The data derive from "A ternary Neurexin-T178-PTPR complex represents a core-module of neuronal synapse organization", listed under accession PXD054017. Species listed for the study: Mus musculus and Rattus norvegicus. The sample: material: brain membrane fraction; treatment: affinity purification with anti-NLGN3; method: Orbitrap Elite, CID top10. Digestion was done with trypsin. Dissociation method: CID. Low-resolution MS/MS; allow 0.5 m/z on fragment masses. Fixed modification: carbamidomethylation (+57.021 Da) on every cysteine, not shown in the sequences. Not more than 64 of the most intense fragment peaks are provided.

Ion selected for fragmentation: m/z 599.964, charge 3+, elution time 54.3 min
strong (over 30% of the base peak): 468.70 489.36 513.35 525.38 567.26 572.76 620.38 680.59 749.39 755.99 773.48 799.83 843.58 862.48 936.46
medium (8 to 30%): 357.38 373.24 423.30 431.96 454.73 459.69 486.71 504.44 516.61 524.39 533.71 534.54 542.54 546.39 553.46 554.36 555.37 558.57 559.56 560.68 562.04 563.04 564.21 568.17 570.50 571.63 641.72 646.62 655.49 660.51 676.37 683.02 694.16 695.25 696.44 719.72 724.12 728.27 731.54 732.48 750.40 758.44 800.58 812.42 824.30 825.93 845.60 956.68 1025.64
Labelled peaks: 489.36: y4, 620.38: y5 +M, 749.39: y6 +E, 862.48: y7 +L, 431.96: y7++, 1025.64: y8 +Y, 513.35: y8++, 773.48: b7, 936.46: b8 +Y, 468.70: b8++, 525.38: b9++ +L, 655.49: b11++ +EM, 755.99: b13++ +NS, 812.42: b14++ +L, 750.40: y6 13C
Suggested sequence: DNSKNTLYLEMNSLR
Match confidence: 99%
Modified residues: none
Formula: C75H124N22O27S
Theoretical neutral mass: 1796.8727 Da
Explained intensity: 40%
Bond coverage: 7 of 14
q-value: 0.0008
Precursor neutral mass: 1796.870 Da
Residues whose order the peaks leave open: D1-L7, N12-S13